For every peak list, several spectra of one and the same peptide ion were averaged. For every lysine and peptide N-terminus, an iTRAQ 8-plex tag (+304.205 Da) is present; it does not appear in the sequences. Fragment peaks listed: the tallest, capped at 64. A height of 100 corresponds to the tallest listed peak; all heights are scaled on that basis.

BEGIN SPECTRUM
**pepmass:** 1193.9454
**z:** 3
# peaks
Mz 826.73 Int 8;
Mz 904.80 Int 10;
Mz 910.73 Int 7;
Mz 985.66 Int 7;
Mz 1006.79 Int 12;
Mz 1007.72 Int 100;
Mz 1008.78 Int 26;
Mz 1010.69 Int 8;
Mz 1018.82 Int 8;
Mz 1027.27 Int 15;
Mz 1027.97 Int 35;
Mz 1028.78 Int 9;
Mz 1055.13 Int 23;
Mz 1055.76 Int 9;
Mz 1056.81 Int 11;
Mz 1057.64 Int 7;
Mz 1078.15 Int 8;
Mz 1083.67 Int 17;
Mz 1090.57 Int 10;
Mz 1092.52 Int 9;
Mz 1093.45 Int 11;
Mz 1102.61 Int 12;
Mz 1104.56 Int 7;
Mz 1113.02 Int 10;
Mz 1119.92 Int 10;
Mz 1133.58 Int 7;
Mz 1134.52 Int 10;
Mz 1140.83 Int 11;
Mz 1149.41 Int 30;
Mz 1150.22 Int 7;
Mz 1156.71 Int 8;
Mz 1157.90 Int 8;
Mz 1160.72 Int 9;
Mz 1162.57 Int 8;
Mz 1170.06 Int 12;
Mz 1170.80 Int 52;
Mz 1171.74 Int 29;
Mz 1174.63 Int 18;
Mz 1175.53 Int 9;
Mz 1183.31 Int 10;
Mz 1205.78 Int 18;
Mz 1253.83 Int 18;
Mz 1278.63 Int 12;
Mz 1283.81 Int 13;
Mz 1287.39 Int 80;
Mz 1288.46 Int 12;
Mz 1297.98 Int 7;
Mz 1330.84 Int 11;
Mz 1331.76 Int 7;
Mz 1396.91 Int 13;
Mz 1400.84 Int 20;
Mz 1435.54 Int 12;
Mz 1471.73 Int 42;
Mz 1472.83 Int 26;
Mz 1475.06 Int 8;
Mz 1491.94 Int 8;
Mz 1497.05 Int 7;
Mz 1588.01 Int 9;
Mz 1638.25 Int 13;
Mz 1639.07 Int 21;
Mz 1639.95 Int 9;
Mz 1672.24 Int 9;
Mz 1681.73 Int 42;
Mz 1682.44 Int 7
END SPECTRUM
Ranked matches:
#1 WNYDGSSTGQAPGQDSEVILYPQAIFK: 90%
Modified residues: only the fixed ones | Intensity explained: 53% | Protein: Glutamine synthetase cytosolic isozyme 1-2 (GLN1-2, Q8LCE1) | Organism: Arabidopsis thaliana
Marked peaks:
- y6, 1007.72
- b21^2, 1287.39
- y7, 1170.80
- b11, 1471.73
- b19^2, 1149.41
- y7 iso1, 1171.74
- b11 iso1, 1472.83
- y6 iso1, 1008.78
- y16^2, 1055.13
- b10, 1400.84
- b20^2, 1205.78
- b18-18^2, 1083.67
- y8, 1283.81
- y9, 1396.91
- b24^2, 1435.54
- y15^2, 1006.79
- y17^2, 1090.57
- y19^2, 1183.31
- b18^2, 1092.52
- b25^2, 1491.94
- y5, 910.73

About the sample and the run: The sample originates from Arabidopsis thaliana. Peptides were fragmented with CID. Fragment m/z values are accurate only to about 0.5.